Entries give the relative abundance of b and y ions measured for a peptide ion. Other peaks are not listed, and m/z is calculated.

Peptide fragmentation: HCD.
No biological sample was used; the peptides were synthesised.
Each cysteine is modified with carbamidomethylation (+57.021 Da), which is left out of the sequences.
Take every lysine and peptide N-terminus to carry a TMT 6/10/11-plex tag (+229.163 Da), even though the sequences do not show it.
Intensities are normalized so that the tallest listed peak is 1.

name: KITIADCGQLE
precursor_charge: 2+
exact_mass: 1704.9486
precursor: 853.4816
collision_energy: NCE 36
moz: [148.0604, 261.1445, 389.2031, 493.3441, 550.8576, 587.4281, 606.2552, 630.8729, 659.3837, 700.5121, 723.4130, 779.9550, 801.5599, 914.6439, 985.6810, 1100.7080, 1260.7386, 1317.7601, 1445.8186]
intensity: [0.08, 0.12, 0.01, 0.17, 0.90, 0.17, 0.01, 0.26, 0.47, 0.09, 1.00, 0.10, 0.13, 0.12, 0.09, 0.20, 0.06, 0.10, 0.06]
assignment: ["y1", "y2", "y3", "b5^2+", "b6^2+", "b1", "y5", "b7^2+", "b8^2+", "b2", "b9^2+", "b10^2+", "b3", "b4", "b5", "b6", "b7", "b8", "b9"]

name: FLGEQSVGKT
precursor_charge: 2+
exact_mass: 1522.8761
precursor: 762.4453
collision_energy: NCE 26
moz: [377.2386, 477.3234, 490.3227, 534.3448, 547.3442, 574.3297, 633.4133, 676.3867, 702.9162, 720.4453, 804.4453, 848.5039, 891.4774, 977.5465, 990.5458, 1034.5680, 1047.5673, 1147.6520]
intensity: [0.38, 0.07, 0.37, 0.31, 0.08, 0.02, 0.11, 0.25, 1.00, 0.18, 0.14, 0.16, 0.09, 0.05, 0.13, 0.27, 0.03, 0.23]
assignment: ["b1", "y2", "b2", "y3", "b3", "y9^2+", "y4", "b4", "b9^2+", "y5", "b5", "y6", "b6", "y7", "b7", "y8", "b8", "y9"]

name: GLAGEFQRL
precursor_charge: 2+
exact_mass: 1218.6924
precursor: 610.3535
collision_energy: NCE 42
moz: [132.1019, 287.1917, 288.2030, 400.2757, 416.2616, 471.3128, 528.3343, 544.8062, 563.3300, 657.3769, 692.3726, 749.3940, 804.4453, 820.4312, 932.5039, 933.5153]
intensity: [0.05, 0.38, 0.13, 0.35, 0.04, 0.31, 0.37, 0.06, 0.19, 1.00, 0.02, 0.06, 0.19, 0.11, 0.10, 0.10]
assignment: ["y1", "b1", "y2", "b2", "y3", "b3", "b4", "b8^2+", "y4", "b5", "y5", "y6", "b6", "y7", "b7", "y8"]